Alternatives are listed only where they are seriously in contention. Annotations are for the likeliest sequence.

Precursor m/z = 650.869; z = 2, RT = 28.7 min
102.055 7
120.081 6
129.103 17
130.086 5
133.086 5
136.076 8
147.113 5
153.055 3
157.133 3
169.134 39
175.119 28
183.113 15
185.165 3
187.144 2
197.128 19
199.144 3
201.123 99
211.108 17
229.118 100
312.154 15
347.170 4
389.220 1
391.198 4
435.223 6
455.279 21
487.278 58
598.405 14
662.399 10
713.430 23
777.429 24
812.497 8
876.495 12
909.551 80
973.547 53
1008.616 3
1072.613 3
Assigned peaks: 175.119 -> y1 +R | 662.399 -> y5 | 777.429 -> y6 +D | 389.220 -> y6 2+ | 876.495 -> y7 +V | 973.547 -> y8 +P | 487.278 -> y8 2+ | 1072.613 -> y9 +V | 229.118 -> b2 +EV | 598.405 -> y5-CH4SO | 713.430 -> y6-CH4SO | 812.497 -> y7-CH4SO | 909.551 -> y8-CH4SO | 455.279 -> y8-CH4SO 2+ | 1008.616 -> y9-CH4SO | 211.108 -> b2-H2O | 102.055 -> a1 | 201.123 -> a2 | 169.134 -> internal VP-CO | 197.128 -> internal VP | 199.144 -> internal VV | 312.154 -> internal PVD
Suggested sequence: EVVPVDVM(ox)LKR
Chance of being right: 99%
Mods: oxidation on M8; Explained intensity: 88%; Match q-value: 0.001; Precursor neutral mass: 1299.723 Da; Residues whose order the peaks leave open: E1-V2, V7-K10

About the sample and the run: The sample comes from Leishmania mexicana MHOM/GT/2001/U1103. The digestion used trypsin. The spectra were recorded on Q Exactive.